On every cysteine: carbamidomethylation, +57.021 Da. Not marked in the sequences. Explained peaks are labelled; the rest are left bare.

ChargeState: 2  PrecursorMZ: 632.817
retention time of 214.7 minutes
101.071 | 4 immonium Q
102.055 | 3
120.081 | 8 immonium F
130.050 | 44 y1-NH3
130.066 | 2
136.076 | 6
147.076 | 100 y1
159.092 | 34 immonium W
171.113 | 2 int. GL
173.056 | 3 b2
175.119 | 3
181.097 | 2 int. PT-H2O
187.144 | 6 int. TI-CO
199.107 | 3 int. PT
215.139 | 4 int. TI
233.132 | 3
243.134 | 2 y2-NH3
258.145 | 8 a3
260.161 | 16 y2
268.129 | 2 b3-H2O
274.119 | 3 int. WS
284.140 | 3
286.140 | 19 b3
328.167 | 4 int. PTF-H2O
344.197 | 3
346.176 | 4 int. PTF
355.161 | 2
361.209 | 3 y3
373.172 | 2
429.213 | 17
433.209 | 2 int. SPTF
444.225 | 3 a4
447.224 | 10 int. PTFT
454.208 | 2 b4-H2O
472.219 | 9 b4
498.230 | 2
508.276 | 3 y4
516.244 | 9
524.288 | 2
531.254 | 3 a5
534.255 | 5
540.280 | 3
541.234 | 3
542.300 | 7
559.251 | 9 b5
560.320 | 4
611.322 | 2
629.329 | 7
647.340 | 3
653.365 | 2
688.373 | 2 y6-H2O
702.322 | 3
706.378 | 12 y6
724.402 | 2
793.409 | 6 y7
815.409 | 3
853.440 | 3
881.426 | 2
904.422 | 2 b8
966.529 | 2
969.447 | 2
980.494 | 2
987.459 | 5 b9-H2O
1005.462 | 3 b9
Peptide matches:
1. DGLWSPTFTIQ (almost certain)
Mods: none | Molecular formula: C59H85N13O18 | Intensity explained: 75% | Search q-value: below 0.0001 | Measured neutral mass: 1263.619 Da | Stretches of unproven order: D1-G2, P6-T7

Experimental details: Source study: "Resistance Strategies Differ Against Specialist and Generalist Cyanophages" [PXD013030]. Digest: trypsin. Peptides were fragmented with HCD and the spectra were recorded on Q Exactive.